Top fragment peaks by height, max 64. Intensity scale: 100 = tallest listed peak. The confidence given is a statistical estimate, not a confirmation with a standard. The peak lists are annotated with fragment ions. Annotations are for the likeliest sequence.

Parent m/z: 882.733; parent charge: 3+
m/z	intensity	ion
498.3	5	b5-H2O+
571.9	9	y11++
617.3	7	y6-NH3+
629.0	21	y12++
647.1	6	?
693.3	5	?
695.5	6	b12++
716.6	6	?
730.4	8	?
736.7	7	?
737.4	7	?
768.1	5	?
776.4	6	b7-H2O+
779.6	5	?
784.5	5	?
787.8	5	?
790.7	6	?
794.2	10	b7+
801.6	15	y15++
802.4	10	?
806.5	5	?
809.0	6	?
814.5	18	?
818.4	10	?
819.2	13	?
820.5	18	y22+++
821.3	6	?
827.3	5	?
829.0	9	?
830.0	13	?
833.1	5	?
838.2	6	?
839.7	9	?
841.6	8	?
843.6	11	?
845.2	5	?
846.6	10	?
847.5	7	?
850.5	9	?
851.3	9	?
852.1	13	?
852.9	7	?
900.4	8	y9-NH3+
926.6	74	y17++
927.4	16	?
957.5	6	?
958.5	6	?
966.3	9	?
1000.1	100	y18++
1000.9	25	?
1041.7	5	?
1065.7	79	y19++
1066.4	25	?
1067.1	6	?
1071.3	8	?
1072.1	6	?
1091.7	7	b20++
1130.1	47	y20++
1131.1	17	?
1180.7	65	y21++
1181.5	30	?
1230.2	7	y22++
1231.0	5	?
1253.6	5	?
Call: GEVTEMFSYEESNPKDPAAVTESK isolated at M+1
Confidence: 90%
Protein: Signal peptide peptidase (HM13, Q8TCT9); Position in protein: 338-361; Taxon: Homo sapiens; Measured neutral mass: 2645.177 Da (M+1 peak)

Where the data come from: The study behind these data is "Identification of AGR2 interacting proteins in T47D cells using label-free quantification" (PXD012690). In terms of species, the sample is from Homo sapiens. Proteolysis: trypsin. The peptide ions were fragmented by CID; the mass spectrometer was LTQ Orbitrap Velos. MS2 resolution: low (0.5 m/z tolerance).